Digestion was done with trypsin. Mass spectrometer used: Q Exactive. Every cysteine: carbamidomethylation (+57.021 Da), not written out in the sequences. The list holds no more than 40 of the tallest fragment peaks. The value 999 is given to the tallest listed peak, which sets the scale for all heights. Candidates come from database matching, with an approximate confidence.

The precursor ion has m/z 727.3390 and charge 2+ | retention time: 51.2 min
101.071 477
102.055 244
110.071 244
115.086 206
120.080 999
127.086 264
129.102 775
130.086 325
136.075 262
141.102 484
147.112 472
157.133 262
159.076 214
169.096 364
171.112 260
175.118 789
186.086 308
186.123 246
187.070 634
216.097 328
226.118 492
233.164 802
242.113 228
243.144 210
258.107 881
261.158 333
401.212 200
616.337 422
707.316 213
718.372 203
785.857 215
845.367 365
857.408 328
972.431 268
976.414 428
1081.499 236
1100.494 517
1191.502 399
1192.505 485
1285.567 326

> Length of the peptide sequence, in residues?
Length: 13 residues.

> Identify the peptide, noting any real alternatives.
{"PAGQGADYEDFKR": "99%"}

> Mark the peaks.
101.071 [imm. Q]; 102.055 [imm. E]; 120.080 [imm. F]; 136.075 [imm. Y]; 141.102 [a2]; 169.096 [b2]; 175.118 [y1]; 226.118 [b3]; 857.408 [y6]; 972.431 [y7]; 1100.494 [y9]; 1285.567 [y11]

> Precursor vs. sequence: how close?
Referenced to the computed m/z of 727.3390, the error is +0.1 ppm.

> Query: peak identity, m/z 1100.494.
m/z 1100.494 is labelled y9, which refers to the last 9 residues (GADYEDFKR), charge 1+.

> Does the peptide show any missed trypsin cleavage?
1: after K12.

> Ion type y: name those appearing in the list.
y1, y6, y7, y9 and y11.